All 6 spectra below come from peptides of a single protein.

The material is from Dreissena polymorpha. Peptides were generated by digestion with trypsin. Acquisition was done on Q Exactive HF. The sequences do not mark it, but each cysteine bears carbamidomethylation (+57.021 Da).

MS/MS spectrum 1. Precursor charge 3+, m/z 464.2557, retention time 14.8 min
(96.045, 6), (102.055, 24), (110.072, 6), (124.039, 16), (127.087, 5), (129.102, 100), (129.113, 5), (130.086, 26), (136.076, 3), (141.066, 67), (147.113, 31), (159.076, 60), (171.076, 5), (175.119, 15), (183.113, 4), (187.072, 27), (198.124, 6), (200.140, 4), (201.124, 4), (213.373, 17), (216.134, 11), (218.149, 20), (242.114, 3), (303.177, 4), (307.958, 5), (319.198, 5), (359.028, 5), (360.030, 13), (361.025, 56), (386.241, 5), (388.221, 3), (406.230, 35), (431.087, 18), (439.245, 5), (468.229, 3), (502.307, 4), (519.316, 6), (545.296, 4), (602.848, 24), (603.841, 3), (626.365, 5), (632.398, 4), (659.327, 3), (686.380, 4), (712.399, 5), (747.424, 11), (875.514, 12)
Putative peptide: GEGGSKKDLISTAK [confident]
Peak annotations: [(147.113, "y1"), (218.149, "y2"), (319.198, "y3"), (406.230, "y4"), (519.316, "y5"), (632.398, "y6"), (747.424, "y7"), (875.514, "y8"), (502.307, "y9²⁺"), (602.848, "y12²⁺"), (187.072, "b2"), (129.102, "y1-H2O"), (130.086, "y1-NH3"), (200.140, "y2-H2O"), (201.124, "y2-NH3"), (388.221, "y4-H2O"), (159.076, "a2"), (102.055, "immonium E")]

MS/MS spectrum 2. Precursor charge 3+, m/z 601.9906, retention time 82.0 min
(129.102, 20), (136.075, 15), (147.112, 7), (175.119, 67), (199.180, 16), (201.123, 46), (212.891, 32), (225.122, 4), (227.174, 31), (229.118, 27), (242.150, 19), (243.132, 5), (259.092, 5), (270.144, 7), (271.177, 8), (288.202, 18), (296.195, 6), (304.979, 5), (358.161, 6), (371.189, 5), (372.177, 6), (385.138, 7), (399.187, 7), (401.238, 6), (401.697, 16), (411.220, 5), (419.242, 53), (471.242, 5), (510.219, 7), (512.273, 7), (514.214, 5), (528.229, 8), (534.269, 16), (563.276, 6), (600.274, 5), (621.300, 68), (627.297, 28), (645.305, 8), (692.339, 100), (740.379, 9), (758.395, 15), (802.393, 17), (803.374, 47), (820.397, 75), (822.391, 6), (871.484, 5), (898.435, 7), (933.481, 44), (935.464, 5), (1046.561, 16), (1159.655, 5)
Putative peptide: VEESSILLLQASDMLR [confident]
Peak annotations: [(175.119, "y1"), (288.202, "y2"), (419.242, "y3"), (534.269, "y4"), (621.300, "y5"), (692.339, "y6"), (820.397, "y7"), (933.481, "y8"), (1046.561, "y9"), (1159.655, "y10"), (229.118, "b2"), (358.161, "b3"), (645.305, "b6"), (758.395, "b7"), (871.484, "b8"), (271.177, "y2-NH3"), (802.393, "y7-H2O"), (803.374, "y7-NH3"), (401.697, "y7-H2O²⁺"), (514.214, "b5-H2O"), (627.297, "b6-H2O"), (740.379, "b7-H2O"), (201.123, "a2"), (199.180, "int. IL-CO"), (227.174, "int. IL"), (242.150, "int. LQ"), (259.092, "int. EE"), (401.238, "int. SSIL")]

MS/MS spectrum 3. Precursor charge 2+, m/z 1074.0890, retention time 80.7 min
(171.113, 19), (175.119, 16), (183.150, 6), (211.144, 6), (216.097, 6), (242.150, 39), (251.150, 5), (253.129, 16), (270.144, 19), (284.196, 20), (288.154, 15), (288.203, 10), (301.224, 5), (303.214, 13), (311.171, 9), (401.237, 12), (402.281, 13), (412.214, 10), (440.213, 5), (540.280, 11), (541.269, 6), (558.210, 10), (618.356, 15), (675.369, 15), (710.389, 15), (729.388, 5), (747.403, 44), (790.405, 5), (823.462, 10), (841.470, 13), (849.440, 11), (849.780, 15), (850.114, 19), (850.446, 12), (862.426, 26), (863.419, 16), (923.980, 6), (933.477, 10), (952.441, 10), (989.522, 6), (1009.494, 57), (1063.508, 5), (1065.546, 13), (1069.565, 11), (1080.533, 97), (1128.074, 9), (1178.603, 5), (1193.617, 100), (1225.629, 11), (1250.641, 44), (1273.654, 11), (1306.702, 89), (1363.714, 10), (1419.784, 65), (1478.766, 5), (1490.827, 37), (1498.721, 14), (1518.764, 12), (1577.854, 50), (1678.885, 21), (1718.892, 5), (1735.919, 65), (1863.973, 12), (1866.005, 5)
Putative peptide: GILQGTSALLLAFDESEVRK [confident]
Peak annotations: [(303.214, "y2"), (402.281, "y3"), (618.356, "y5"), (747.403, "y6"), (862.426, "y7"), (1009.494, "y8"), (1080.533, "y9"), (1193.617, "y10"), (1306.702, "y11"), (1419.784, "y12"), (710.389, "y12²⁺"), (1490.827, "y13"), (1577.854, "y14"), (1678.885, "y15"), (1735.919, "y16"), (1863.973, "y17"), (171.113, "b2"), (284.196, "b3"), (841.470, "b9"), (729.388, "y6-H2O"), (1063.508, "y9-NH3"), (1718.892, "y16-NH3"), (923.980, "y17-NH3²⁺"), (823.462, "b9-H2O"), (242.150, "int. LQ")]

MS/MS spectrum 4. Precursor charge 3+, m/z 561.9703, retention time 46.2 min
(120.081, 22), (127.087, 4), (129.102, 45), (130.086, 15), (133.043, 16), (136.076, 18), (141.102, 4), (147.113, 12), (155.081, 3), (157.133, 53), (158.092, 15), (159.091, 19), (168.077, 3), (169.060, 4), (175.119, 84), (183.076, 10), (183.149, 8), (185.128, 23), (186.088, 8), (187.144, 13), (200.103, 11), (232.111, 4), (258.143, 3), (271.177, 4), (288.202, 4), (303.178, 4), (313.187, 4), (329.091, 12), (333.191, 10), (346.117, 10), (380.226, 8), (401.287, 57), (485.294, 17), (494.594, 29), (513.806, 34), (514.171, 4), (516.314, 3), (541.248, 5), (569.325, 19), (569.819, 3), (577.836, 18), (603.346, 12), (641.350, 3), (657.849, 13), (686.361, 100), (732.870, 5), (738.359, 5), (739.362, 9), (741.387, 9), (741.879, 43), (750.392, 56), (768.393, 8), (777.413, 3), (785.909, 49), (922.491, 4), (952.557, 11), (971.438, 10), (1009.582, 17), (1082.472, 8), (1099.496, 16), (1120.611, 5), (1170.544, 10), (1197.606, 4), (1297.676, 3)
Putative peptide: LAQGCQGPLRSDLLR [confident]
Peak annotations: [(175.119, "y1"), (288.202, "y2"), (401.287, "y3"), (516.314, "y4"), (603.346, "y5"), (380.226, "y6²⁺"), (485.294, "y8²⁺"), (513.806, "y9²⁺"), (577.836, "y10²⁺"), (657.849, "y11²⁺"), (686.361, "y12²⁺"), (750.392, "y13²⁺"), (785.909, "y14²⁺"), (185.128, "b2"), (313.187, "b3"), (158.092, "y1-NH3"), (271.177, "y2-NH3"), (952.557, "y8-NH3"), (1009.582, "y9-NH3"), (569.325, "y10-NH3²⁺"), (1297.676, "y11-NH3"), (741.387, "y13-H2O²⁺"), (741.879, "y13-NH3²⁺"), (157.133, "a2"), (127.087, "int. GP-CO"), (155.081, "int. GP"), (186.088, "int. QG"), (200.103, "int. AQ"), (346.117, "int. QGC"), (133.043, "immonium C(cam)")]

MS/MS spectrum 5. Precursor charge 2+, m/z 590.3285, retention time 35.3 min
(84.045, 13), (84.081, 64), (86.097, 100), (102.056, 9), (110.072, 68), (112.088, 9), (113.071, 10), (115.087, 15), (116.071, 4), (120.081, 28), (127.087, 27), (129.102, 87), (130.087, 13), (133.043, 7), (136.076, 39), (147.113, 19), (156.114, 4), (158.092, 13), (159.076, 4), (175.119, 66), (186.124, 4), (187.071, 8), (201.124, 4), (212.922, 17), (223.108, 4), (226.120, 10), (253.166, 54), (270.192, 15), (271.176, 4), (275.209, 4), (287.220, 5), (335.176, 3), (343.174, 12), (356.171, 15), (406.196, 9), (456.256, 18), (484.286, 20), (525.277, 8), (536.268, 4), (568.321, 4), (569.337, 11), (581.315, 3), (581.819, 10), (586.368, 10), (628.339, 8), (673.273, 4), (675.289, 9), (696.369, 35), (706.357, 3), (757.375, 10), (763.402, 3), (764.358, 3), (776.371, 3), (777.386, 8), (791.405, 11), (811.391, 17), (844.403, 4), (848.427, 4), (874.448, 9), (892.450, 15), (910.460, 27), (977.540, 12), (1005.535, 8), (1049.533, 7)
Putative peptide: IRVDSGYTIR [confident]
Peak annotations: [(175.119, "y1"), (696.369, "y6"), (811.391, "y7"), (406.196, "y7²⁺"), (910.460, "y8"), (270.192, "b2"), (484.286, "b4"), (628.339, "b6"), (791.405, "b7"), (892.450, "b8"), (1005.535, "b9"), (158.092, "y1-NH3"), (271.176, "y2-NH3"), (1049.533, "y9-NH3"), (525.277, "y9-NH3²⁺"), (253.166, "b2-NH3"), (874.448, "b8-H2O"), (977.540, "a9"), (581.315, "p-H2O²⁺"), (581.819, "p-NH3²⁺"), (86.097, "immonium L/I"), (112.088, "immonium R-NH3"), (136.076, "immonium Y")]

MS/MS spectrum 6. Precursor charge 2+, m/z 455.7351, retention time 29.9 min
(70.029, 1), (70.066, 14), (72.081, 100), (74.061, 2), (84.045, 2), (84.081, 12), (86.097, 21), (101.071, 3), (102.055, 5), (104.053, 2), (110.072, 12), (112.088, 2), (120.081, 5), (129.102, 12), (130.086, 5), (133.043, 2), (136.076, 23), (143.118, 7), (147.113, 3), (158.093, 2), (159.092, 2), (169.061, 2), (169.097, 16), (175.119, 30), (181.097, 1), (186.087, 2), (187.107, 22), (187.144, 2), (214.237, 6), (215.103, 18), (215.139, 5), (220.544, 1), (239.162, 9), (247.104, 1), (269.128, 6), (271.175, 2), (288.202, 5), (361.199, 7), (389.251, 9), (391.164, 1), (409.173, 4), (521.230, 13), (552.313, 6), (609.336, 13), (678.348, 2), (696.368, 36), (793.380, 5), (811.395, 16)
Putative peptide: VDSGYTIR [confident]
Peak annotations: [(175.119, "y1"), (288.202, "y2"), (389.251, "y3"), (552.313, "y4"), (609.336, "y5"), (696.368, "y6"), (811.395, "y7"), (215.103, "b2"), (158.093, "y1-NH3"), (271.175, "y2-NH3"), (793.380, "y7-H2O"), (187.107, "a2"), (187.144, "int. TI-CO"), (215.139, "int. TI"), (409.173, "int. SGYT"), (72.081, "immonium V"), (74.061, "immonium T"), (86.097, "immonium L/I"), (112.088, "immonium R-NH3"), (136.076, "immonium Y")]

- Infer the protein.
  Vinculin (DPMN_012852, A0A9D4N7T8).

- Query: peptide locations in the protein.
  VEESSILLLQASDMLR (61-76), GILQGTSALLLAFDESEVRK (94-113), LAQGCQGPLRSDLLR (402-416), GEGGSKKDLISTAK (884-897), IRVDSGYTIR (991-1000), VDSGYTIR (993-1000).

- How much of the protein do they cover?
  They cover 7% of the protein, 75 of its 1009 residues.